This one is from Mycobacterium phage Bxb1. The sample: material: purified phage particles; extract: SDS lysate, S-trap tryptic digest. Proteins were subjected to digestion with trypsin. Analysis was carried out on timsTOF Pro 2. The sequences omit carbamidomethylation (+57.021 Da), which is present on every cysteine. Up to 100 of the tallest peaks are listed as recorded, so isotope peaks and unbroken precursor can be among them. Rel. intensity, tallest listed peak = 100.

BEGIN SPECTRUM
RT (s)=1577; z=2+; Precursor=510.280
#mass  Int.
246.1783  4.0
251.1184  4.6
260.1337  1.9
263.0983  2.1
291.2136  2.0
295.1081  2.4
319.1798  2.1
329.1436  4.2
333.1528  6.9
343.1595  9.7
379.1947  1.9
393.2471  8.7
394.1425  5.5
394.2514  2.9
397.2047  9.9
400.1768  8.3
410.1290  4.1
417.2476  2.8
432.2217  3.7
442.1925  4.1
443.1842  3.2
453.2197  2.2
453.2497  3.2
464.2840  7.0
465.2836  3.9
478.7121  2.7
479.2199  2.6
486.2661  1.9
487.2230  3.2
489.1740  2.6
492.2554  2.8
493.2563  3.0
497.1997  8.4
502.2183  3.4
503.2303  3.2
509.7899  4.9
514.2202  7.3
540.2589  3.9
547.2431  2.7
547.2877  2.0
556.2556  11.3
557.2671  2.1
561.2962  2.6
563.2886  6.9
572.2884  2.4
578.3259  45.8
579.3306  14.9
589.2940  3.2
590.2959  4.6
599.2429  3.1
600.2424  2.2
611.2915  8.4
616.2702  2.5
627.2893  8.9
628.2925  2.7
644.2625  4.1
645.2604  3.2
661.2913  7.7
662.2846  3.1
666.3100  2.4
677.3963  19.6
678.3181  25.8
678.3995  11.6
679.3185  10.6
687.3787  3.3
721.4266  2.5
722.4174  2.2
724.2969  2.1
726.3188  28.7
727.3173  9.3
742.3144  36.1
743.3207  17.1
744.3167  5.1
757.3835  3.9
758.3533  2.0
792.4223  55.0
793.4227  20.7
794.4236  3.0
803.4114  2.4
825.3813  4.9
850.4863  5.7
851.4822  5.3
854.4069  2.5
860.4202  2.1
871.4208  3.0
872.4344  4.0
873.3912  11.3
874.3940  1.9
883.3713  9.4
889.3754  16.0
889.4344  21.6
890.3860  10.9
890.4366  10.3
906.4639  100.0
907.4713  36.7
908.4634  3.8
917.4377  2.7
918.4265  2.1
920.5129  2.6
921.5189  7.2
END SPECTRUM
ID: INDVNAFVK (confidence 0.99)
Molecular formula: C46H74N12O14
Calculated mass: 1018.5447 Da
Matched intensity: 48%
Bonds covered: 7 of 8
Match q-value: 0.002
From protein: Major capsid protein (14, Q9B0A7)
Protein positions: 292-300
Observed mass: 1018.545 Da
Order taken from the database: V8-K9
Fragment annotation: 246.1783 [y2] | 329.1436 [internal-NDV] | 333.1528 [internal-NAF] | 343.1595 [b3] | 393.2471 [y3] | 394.2514 [y3+i] | 432.2217 [internal-VNAF] | 443.1842 [internal-NDVN] | 464.2840 [y4] | 465.2836 [y4+i] | 561.2962 [y5-NH3] | 578.3259 [y5] | 579.3306 [y5+i] | 677.3963 [y6] | 678.3995 [y6+i] | 792.4223 [y7] | 793.4227 [y7+i] | 794.4236 [y7+2i] | 889.4344 [y8-NH3] | 890.4366 [y8-NH3+i] | 906.4639 [y8] | 907.4713 [y8+i]